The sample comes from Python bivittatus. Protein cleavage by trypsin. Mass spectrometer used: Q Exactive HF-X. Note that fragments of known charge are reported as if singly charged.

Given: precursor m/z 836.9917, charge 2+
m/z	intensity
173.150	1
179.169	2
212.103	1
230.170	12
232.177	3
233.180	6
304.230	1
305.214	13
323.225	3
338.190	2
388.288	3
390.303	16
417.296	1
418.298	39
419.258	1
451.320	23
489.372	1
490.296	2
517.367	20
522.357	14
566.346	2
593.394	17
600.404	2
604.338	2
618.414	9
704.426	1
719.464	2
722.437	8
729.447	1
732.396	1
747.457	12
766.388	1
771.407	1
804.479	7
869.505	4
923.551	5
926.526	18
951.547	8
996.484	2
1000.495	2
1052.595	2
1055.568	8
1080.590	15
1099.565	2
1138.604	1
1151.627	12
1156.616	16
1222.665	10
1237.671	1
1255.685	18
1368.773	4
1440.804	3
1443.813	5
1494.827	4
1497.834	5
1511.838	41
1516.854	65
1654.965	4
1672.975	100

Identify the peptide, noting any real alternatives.
(tmtpro)-IVTEGFEAAK(tmtpro), 99%

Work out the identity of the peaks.
305.214 (intact tag); 390.303 (a1+); 418.298 (b1+); 451.320 (y1+); 489.372 (a2+); 517.367 (b2+); 522.357 (y2+); 593.394 (y3+); 600.404 (b3-H2O+); 618.414 (b3+); 704.426 (y4-H2O+); 719.464 (a4+); 722.437 (y4+); 729.447 (b4-H2O+); 747.457 (b4+); 804.479 (b5+); 869.505 (y5+); 923.551 (a6+); 926.526 (y6+); 951.547 (b6+); 1052.595 (a7+); 1055.568 (y7+); 1080.590 (b7+); 1138.604 (y8-H2O+); 1151.627 (b8+); 1156.616 (y8+); 1222.665 (b9+); 1237.671 (y9-H2O+); 1255.685 (y9+); 1672.975 (parent+)